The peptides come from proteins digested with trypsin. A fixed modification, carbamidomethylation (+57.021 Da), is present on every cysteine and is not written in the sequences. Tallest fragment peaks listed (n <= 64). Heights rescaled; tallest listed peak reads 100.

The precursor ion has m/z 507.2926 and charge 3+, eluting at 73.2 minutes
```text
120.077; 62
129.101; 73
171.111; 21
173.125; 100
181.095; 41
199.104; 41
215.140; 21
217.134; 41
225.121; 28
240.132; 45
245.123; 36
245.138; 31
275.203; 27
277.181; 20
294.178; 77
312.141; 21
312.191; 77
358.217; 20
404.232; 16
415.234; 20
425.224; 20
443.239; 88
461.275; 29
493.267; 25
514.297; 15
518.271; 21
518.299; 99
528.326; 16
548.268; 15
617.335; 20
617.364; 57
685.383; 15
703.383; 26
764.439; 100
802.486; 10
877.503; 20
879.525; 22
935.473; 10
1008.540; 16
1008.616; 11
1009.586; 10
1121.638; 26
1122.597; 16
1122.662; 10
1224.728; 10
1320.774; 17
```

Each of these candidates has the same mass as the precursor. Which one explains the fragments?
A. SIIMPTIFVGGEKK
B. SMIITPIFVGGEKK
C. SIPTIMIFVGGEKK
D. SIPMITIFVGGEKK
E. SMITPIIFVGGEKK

C (SIPTIMIFVGGEKK). The b and y ion matches total 6 for A, 6 for B, 8 for C, 6 for D and 6 for E.

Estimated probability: 0.99
Peak labels: y7 (764.439) | y5 (518.299) | int IPT (312.191) | y1-H2O (129.101) | y6 (617.364) | y4 (461.275) | y2 (275.203) | int PTIMIF (703.383) | y10 (1121.638) | int IMI (358.217) | y8 (877.503) | y9 (1008.540)